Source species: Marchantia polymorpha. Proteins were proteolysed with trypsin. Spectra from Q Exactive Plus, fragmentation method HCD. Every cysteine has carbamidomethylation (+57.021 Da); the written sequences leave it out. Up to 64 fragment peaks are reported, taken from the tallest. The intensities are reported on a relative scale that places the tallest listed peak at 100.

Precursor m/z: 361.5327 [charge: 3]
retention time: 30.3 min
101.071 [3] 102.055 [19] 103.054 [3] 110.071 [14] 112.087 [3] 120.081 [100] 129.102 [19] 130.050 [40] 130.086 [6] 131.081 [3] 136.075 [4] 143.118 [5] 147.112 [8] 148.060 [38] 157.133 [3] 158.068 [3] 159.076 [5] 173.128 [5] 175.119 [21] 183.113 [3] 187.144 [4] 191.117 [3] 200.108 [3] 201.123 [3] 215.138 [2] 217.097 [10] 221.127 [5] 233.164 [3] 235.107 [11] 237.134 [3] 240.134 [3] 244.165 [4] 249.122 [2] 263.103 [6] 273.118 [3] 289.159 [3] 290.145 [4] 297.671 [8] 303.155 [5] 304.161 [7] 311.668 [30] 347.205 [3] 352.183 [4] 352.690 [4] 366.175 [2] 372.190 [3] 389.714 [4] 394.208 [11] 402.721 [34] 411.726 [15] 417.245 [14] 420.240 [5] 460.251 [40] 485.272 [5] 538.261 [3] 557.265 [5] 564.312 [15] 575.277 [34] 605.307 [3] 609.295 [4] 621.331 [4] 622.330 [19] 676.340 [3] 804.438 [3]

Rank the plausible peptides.
KQEVHVTIE
Assignment confidence: 98%

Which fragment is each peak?
m/z 148.06: y(1)
m/z 485.27: b(4)
m/z 622.33: b(5)
m/z 311.67: b(5) 2+
m/z 411.73: b(7) 2+
m/z 130.05: y(1)-H2O
m/z 240.13: b(2)-NH3
m/z 120.08: b(2)-H2O 2+
m/z 605.31: b(5)-NH3
m/z 303.16: b(5)-NH3 2+
m/z 352.69: b(6)-NH3 2+
m/z 804.44: b(7)-H2O
m/z 402.72: b(7)-H2O 2+
m/z 173.13: int VT-CO
m/z 183.11: int VT-H2O
m/z 187.14: int TI-CO
m/z 201.12: int VT
m/z 215.14: int TI
m/z 237.13: int VH
m/z 366.18: int EVH
m/z 101.07: imm Q
m/z 102.06: imm E
m/z 110.07: imm H

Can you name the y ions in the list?
y1.

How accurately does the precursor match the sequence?
Theoretical m/z 361.5329; mass error -0.5 ppm.

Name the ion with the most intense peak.
mz=120.081; ion=b(2)-H2O 2+; description=the first 2 residues (KQ), charge 2+ after loss of water